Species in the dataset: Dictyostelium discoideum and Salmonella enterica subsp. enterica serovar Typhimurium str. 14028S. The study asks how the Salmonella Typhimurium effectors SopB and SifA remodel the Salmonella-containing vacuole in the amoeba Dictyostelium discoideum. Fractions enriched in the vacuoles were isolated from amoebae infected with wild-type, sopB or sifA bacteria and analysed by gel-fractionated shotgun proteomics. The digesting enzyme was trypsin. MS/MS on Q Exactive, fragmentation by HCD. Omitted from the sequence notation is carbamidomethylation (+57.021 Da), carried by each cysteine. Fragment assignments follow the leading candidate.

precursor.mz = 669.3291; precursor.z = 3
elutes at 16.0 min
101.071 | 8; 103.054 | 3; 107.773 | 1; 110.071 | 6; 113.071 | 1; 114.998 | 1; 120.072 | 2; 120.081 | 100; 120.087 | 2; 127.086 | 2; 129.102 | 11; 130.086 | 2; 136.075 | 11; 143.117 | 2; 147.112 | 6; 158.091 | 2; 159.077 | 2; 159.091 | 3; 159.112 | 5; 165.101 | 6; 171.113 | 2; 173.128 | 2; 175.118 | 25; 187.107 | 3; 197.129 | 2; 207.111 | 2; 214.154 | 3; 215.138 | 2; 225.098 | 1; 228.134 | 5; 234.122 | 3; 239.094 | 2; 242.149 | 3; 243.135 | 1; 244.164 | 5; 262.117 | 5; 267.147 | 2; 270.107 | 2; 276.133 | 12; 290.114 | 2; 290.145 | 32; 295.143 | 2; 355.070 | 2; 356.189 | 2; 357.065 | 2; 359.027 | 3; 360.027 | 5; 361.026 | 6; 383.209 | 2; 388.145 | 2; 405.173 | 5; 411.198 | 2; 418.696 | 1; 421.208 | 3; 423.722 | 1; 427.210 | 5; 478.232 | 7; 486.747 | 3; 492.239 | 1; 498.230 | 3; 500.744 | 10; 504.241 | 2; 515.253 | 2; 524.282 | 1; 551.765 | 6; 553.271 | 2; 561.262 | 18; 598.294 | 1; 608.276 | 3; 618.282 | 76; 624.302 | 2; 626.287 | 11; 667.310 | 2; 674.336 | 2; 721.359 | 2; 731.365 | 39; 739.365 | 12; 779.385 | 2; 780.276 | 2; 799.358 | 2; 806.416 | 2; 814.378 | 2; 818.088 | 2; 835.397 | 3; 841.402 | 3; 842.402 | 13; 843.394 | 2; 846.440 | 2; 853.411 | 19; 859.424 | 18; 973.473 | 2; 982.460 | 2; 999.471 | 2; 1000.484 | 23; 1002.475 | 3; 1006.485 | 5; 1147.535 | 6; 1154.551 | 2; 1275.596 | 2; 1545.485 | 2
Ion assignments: 175.118 y1+ +R | 290.145 y2+ +D | 405.173 y3+ +D | 504.241 y4+ +V | 561.262 y5+ +G | 618.282 y6+ +G | 731.365 y7+ +L | 859.424 y8+ +Q | 1006.485 y9+ +F | 187.107 b2+ +SV | 411.198 b4+ +SH | 498.230 b5+ +S | 626.287 b6+ +Q | 739.365 b7+ +I | 853.411 b8+ +N | 427.210 b8++ | 1000.484 b9+ +F | 500.744 b9++ | 1147.535 b10+ +F | 1275.596 b11+ +Q | 158.091 y1-NH3+ | 388.145 y3-NH3+ | 841.402 y8-H2O+ | 842.402 y8-NH3+ | 421.208 y8-H2O++ | 608.276 b6-H2O+ | 721.359 b7-H2O+ | 835.397 b8-H2O+ | 418.696 b8-NH3++ | 982.460 b9-H2O+ | 159.112 a2+ | 598.294 a6+ | 143.117 int(LG-CO) | 171.113 int(LG) | 214.154 int(QI-CO) | 225.098 int(SH) | 228.134 int(IN) | 234.122 int(NF-CO) | 242.149 int(QI) | 262.117 int(NF) | 267.147 int(FF-CO) | 276.133 int(FQ) | 295.143 int(FF) | 356.189 int(QIN) | 101.071 imm. Q | 110.071 imm. H | 120.081 imm. F
Peptide call: SVSHSQINFFQLGGVDDR
Probability: 99%
PTMs: none | Formula: C87H132N26O29 | Precursor mass error: +0.1 ppm | Matched intensity: 77% | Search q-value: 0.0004